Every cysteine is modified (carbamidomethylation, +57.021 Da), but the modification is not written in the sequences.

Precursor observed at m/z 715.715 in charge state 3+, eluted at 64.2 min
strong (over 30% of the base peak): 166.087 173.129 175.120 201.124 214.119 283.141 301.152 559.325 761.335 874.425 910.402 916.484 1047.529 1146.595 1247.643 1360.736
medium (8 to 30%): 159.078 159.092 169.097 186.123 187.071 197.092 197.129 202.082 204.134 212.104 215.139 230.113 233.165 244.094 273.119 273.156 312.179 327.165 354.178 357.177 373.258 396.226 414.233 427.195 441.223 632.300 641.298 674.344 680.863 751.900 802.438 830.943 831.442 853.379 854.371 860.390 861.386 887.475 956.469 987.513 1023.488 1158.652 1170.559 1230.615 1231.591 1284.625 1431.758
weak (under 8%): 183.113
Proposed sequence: VNSALGTAAITVMNKDADVVR
How sure: 99%
Cleavages seen: 16 of 20; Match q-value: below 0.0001; From protein: NADH dehydrogenase [ubiquinone] flavoprotein 1, mitochondrial (DPMN_073525, A0A9D4BZA5); Position in protein: 317-337; Neutral mass: 2144.123 Da; Order not shown by the fragments: V1-N2, G6-T7, A17-D18
Fragment annotation:
175.120  y1
373.258  y3
559.325  y5
674.344  y6
802.438  y7
916.484  y8
1047.529  y9
1146.595  y10
1247.643  y11
1360.736  y12
680.863  y12++
1431.758  y13
751.900  y14++
830.943  y16++
887.475  y17++
214.119  b2
301.152  b3
1230.615  y11-NH3
197.092  b2-NH3
283.141  b3-H2O
354.178  b4-H2O
186.123  a2
273.156  a3
159.078  int(SA)
173.129  int(TV-CO)
183.113  int(TV-H2O)
187.071  int(DA)
197.129  int(IT-H2O)
201.124  int(TV)
202.082  int(NS)
212.104  int(GTA-H2O)
215.139  int(IT)
230.113  int(GTA)
273.119  int(NSA)
831.442  y16++ isotope

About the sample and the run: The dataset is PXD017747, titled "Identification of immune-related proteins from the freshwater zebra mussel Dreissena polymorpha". The sample was prepared from Dreissena polymorpha. Digested with trypsin. Run on Q Exactive HF.